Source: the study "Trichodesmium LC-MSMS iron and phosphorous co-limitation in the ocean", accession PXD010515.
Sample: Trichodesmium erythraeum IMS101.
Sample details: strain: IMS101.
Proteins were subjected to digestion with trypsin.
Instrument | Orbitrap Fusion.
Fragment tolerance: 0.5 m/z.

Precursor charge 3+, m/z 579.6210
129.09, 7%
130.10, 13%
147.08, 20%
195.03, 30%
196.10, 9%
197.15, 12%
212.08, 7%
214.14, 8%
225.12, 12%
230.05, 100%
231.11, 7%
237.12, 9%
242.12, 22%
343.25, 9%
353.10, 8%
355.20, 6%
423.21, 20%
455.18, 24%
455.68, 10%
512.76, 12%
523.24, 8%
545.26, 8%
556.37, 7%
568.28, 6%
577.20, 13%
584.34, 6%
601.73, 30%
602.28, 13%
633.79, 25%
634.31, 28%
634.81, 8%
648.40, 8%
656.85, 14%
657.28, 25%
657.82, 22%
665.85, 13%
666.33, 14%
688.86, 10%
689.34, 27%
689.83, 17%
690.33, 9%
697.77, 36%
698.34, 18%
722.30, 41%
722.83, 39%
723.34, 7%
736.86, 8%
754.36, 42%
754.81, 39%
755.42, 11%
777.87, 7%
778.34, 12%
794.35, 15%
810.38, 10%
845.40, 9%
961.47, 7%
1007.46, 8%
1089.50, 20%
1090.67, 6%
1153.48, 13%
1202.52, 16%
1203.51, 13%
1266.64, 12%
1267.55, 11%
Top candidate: TQIQIEDDRTGM(+15.99)SVK
Conf.: confident
Mods: oxidation on M12; Monoisotopic mass: 1735.8411 Da; Bond coverage: 8 of 14; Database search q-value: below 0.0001; Source protein: Alpha-1,4 glucan phosphorylase (Tery_3694, Q10YB9); Organism: Trichodesmium erythraeum; Order not fixed by the main ion series: T1-Q2, R9-V14
Labelled peaks: y1 at 147.08; y7 at 794.35; y8^2+ at 455.18; y9^2+ at 512.76; y10 at 1153.48; y10^2+ at 577.20; y11 at 1266.64; y11^2+ at 633.79; y11^3+ at 423.21; y12^2+ at 697.77; y13^2+ at 754.36; b2 at 230.05; b3 at 343.25; b5 at 584.34; y1-H2O at 129.09; y1-NH3 at 130.10; y10-H2O^2+ at 568.28; y12-H2O^2+ at 688.86; b2-H2O at 212.08; a5 at 556.37; y11 iso1 at 1267.55